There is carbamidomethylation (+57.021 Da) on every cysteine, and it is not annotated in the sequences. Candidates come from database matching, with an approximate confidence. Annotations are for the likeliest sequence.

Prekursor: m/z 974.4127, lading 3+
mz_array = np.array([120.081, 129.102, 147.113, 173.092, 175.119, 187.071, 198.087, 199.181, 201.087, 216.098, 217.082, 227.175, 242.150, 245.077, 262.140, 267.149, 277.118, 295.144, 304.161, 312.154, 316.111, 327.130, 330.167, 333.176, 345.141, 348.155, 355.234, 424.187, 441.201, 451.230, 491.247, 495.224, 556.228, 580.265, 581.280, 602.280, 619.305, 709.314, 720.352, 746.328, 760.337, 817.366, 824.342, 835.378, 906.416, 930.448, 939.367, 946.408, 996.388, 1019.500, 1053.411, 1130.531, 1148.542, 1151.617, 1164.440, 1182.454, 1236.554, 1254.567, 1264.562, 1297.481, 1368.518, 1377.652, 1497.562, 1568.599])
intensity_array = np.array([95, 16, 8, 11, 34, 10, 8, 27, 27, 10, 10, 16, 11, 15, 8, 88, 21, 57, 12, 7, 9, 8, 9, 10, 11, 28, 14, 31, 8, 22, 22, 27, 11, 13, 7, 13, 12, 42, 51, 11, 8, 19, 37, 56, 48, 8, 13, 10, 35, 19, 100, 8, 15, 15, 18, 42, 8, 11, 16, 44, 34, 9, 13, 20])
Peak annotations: y_1 at 175.119, y_2 at 304.161, y_3 at 451.230, y_5 at 709.314, y_6 at 824.342, y_7 at 939.367, y_8 at 996.388, y_9 at 1053.411, y_10 at 1182.454, y_11 at 1297.481, y_12 at 1368.518, y_13 at 1497.562, y_14 at 1568.599, b_2 at 295.144, b_3 at 424.187, b_4 at 495.224, b_12 at 1254.567, y_10-H2O at 1164.440, b_12-H2O at 1236.554, a_2 at 267.149, internal EA-CO at 173.092, internal AD at 187.071, internal EA at 201.087, internal DE-CO at 217.082, internal ALG at 242.150, internal DE at 245.077, internal FE at 277.118, internal EAD at 316.111, internal FEA at 348.155, immonium F at 120.081
Proposed peptides: {"FFEALGSGDKDSVAEADEGGDDEEFER": 0.99}
Mods: none; Elemental formula: C123H177N31O52; Precursor error: +0.1 ppm; Share of listed intensity explained: 64%; Bonds covered: 17 of 26; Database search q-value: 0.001; Protein match: SFRICE_029006 (SFRICE_029006, A0A2H1WKP3); Taxon: Spodoptera frugiperda; Observed mass: 2920.216 Da

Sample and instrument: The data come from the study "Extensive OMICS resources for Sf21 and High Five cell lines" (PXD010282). Species listed for the study: Spodoptera frugiperda and Trichoplusia ni. The sample: strain: Sf21; material: cells; extract: tryptic peptides, high pH reversed-phase prefractionated; method: MaxQuant Andromeda peak list, HCD FTMS. The protease here was trypsin. Note that fragments of known charge are reported as if singly charged.